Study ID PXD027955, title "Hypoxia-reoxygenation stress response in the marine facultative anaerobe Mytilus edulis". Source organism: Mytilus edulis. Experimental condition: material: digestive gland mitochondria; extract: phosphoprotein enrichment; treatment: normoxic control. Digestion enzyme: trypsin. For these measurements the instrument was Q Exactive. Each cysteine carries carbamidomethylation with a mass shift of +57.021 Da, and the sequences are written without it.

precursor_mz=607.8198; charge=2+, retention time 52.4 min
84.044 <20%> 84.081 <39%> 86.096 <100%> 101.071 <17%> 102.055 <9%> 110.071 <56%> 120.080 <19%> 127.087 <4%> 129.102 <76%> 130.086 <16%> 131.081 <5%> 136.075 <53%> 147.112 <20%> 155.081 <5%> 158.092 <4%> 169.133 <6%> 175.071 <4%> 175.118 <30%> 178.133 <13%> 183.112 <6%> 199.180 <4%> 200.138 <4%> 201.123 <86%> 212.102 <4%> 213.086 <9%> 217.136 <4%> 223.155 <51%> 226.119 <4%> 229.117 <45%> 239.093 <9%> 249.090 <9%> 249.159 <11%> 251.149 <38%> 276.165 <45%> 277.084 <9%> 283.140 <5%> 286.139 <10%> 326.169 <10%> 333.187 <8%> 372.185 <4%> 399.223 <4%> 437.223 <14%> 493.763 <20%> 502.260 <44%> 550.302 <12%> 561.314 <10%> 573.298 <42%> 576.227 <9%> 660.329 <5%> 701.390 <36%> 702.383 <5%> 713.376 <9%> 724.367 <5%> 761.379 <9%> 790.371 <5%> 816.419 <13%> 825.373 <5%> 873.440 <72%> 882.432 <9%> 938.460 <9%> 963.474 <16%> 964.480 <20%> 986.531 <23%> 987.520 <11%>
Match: DLLGDKAPETR, probability 0.99
Mods: none
Formula: C51H87N15O19
Precursor error: -4.3 ppm
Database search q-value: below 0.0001
Organism: Mytilus edulis
Observed mass: 1213.625 Da
Residues the ladder does not order: P8-E9
Marked peaks:
84.044 <20%>[immonium E-H2O] 84.081 <39%>[immonium K-NH3] 86.096 <100%>[immonium L/I] 101.071 <17%>[?] 102.055 <9%>[immonium E] 110.071 <56%>[?] 120.080 <19%>[?] 127.087 <4%>[?] 129.102 <76%>[?] 130.086 <16%>[?] 131.081 <5%>[?] 136.075 <53%>[?] 147.112 <20%>[?] 155.081 <5%>[?] 158.092 <4%>[y1-NH3] 169.133 <6%>[?] 175.071 <4%>[?] 175.118 <30%>[y1] 178.133 <13%>[?] 183.112 <6%>[?] 199.180 <4%>[?] 200.138 <4%>[internal KA] 201.123 <86%>[a2] 212.102 <4%>[?] 213.086 <9%>[?] 217.136 <4%>[?] 223.155 <51%>[?] 226.119 <4%>[?] 229.117 <45%>[b2] 239.093 <9%>[?] 249.090 <9%>[?] 249.159 <11%>[?] 251.149 <38%>[?] 276.165 <45%>[y2] 277.084 <9%>[?] 283.140 <5%>[?] 286.139 <10%>[internal LGD] 326.169 <10%>[?] 333.187 <8%>[?] 372.185 <4%>[internal GDKA] 399.223 <4%>[b4] 437.223 <14%>[y8++] 493.763 <20%>[y9++] 502.260 <44%>[y4] 550.302 <12%>[y10++] 561.314 <10%>[?] 573.298 <42%>[y5] 576.227 <9%>[?] 660.329 <5%>[?] 701.390 <36%>[y6] 702.383 <5%>[?] 713.376 <9%>[b7] 724.367 <5%>[?] 761.379 <9%>[?] 790.371 <5%>[?] 816.419 <13%>[y7] 825.373 <5%>[?] 873.440 <72%>[y8] 882.432 <9%>[?] 938.460 <9%>[?] 963.474 <16%>[?] 964.480 <20%>[?] 986.531 <23%>[y9] 987.520 <11%>[?]